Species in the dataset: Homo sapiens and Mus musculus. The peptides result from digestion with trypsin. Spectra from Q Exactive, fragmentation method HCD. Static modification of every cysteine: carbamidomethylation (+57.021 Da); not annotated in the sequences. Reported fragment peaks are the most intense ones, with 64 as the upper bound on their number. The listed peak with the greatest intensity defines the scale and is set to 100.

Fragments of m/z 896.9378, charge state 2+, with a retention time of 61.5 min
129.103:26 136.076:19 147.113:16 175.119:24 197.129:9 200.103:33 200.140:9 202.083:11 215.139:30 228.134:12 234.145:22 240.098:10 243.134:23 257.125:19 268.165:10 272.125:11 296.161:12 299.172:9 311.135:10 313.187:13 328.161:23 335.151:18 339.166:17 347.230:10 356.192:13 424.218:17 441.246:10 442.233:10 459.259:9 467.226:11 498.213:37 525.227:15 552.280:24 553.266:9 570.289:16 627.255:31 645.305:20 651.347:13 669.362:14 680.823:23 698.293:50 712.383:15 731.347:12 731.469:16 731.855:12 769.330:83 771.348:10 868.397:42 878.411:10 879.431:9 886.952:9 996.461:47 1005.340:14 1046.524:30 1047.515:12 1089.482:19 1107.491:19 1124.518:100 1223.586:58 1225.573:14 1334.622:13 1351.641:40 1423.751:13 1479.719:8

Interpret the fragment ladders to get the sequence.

Precursor m/z 896.9378 at 2+ works out to 1791.861 Da neutral mass.

y series from the C-terminal end, starting value H2O + H+ (19.018):
y1 175.119: +156.101 = R
y2 335.151: +160.032 = C(+57.02)
y3 498.213: +163.062 = Y
y4 627.255: +129.042 = E
y5 698.293: +71.038 = A
y6 769.330: +71.037 = A
y7 868.397: +99.067 = V
y8 996.461: +128.064 = Q
y9 1124.518: +128.057 = Q
y10 1223.586: +99.068 = V
y11 1351.641: +128.055 = Q
y12 1479.719: +128.078 = Q
MH+ exceeds the last y ion by 313.15, corresponding to unidentified residues

b ladder, read from the N-terminal end, beginning with a proton (1.007):
b2 243.134: +242.127 = a gap that may be E + L/I, or K + N (this step gives no order)
b4 442.233: +199.099 = a gap that may be A + Q (this step gives no order)
b5 570.289: +128.056 = Q
b6 669.362: +99.073 = V

Joining the ladders at b 243.134 and y 1479.719: 71.02 = A

What the steps support is (242.127 Da)AQQVQQVAAEYCR; they leave the rest open.

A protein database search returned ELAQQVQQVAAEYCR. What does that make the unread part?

EL accounts for the 242.127 gap (calc. 242.127).
The whole peptide comes to 1791.857 Da, against 1791.861 measured.

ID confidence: 0.99
Fragment annotation: 175.119 y1+ +R | 335.151 y2+ +C | 498.213 y3+ +Y | 627.255 y4+ +E | 698.293 y5+ +A | 769.330 y6+ +A | 868.397 y7+ +V | 996.461 y8+ +Q | 1124.518 y9+ +Q | 1223.586 y10+ +V | 1351.641 y11+ +Q | 1479.719 y12+ +Q | 243.134 b2+ +EL | 442.233 b4+ +AQ | 570.289 b5+ +Q | 669.362 b6+ +V | 1107.491 y9-NH3+ | 1334.622 y11-NH3+ | 731.347 y12-H2O++ | 296.161 b3-H2O+ | 424.218 b4-H2O+ | 552.280 b5-H2O+ | 553.266 b5-NH3+ | 651.347 b6-H2O+ | 215.139 a2+ | 200.103 int. AQ | 200.140 int. QV-CO | 228.134 int. QV | 257.125 int. QQ | 272.125 int. AAE | 299.172 int. QVA | 313.187 int. LAQ | 328.161 int. AQQ | 356.192 int. QQV | 441.246 int. LAQQ | 136.076 imm Y | 731.855 y12-H2O++ M+1